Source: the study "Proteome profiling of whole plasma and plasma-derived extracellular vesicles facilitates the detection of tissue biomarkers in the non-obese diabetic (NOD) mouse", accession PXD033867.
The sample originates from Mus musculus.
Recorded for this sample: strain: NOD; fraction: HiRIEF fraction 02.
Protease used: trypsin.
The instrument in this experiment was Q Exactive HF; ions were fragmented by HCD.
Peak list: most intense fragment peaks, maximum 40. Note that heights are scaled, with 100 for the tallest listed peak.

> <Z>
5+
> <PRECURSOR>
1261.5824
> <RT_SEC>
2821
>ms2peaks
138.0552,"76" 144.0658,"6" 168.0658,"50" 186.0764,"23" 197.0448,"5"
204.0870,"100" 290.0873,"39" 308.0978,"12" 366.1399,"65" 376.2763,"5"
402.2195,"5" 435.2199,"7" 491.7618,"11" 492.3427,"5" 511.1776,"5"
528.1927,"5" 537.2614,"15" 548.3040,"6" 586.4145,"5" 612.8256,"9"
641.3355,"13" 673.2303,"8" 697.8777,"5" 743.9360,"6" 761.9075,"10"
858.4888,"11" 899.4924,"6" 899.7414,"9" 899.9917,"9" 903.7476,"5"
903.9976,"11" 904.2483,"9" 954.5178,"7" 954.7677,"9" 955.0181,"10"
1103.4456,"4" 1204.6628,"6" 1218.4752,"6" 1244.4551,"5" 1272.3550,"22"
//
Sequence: unknown